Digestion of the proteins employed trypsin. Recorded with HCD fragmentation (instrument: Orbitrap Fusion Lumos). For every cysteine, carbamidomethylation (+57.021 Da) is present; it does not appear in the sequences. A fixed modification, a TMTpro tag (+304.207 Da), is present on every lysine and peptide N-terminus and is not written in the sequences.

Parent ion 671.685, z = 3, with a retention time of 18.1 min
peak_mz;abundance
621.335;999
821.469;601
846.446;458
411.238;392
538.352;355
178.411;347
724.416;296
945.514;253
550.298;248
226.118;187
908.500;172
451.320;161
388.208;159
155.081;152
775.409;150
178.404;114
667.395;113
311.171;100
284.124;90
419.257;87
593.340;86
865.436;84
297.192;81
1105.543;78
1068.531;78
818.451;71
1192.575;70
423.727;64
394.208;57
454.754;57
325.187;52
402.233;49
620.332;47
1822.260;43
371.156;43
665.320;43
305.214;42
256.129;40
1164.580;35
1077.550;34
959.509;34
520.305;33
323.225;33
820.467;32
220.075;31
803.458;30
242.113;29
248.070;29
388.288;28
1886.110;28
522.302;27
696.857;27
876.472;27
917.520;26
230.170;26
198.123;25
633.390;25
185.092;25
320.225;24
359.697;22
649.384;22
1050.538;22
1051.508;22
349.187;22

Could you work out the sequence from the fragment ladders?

For the precursor at m/z 671.685 in charge state 3+, the neutral mass is 2012.033 Da.

y series, read from the C-terminus, starting from water plus a proton (19.018):
y1 451.320: +432.302 = K(+304.21)
y2 538.352: +87.032 = S
y3 667.395: +129.043 = E
y4 724.416: +57.021 = G
y5 821.469: +97.053 = P
y6 908.500: +87.031 = S
y7 1068.531: +160.031 = C(+57.02)
Between the last y ion and the whole peptide (MH+): 944.51 = an unassigned stretch

b series (read from the N-terminus; start 1.007, a proton):
b1 419.257: +418.250 = N with the terminal +304.21
b2 550.298: +131.041 = M
b3 621.335: +71.037 = A
b5 775.409: +154.074 = a gap consistent with G + P
b6 846.446: +71.037 = A
b7 945.514: +99.068 = V
b8 1105.543: +160.029 = C(+57.02)
b9 1192.575: +87.032 = S

These steps get as far as NMA{154.074}AVCSPGESK, leaving the gaps open.

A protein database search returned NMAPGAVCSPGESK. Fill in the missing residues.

154.074 Da is PG, whose residues add up to 154.074.
Whole peptide: calculated 2012.032 Da, measured 2012.033.

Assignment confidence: 99%
What each peak is: internal PG at 155.081, internal SP at 185.092, internal CS-CO at 220.075, internal APG at 226.118, internal SPG at 242.113, internal CS at 248.070, internal PGE at 284.124, tag ion at 305.214, internal PGAV at 325.187, internal SPGE at 371.156, y5-H2O^2+ at 402.233, y5^2+ at 411.238, b1 at 419.257, y1 at 451.320, y6^2+ at 454.754, a2 at 522.302, y2 at 538.352, b2 at 550.298, a3 at 593.340, b3 at 621.335, y3-H2O at 649.384, y3 at 667.395, y11^2+ at 696.857, y4 at 724.416, b5 at 775.409, y5-H2O at 803.458, a6 at 818.451, y5 at 821.469, b6 at 846.446, y6 at 908.500, a7 at 917.520, b7 at 945.514, y7-NH3 at 1051.508, y7 at 1068.531, a8 at 1077.550, b8 at 1105.543, a9 at 1164.580, b9 at 1192.575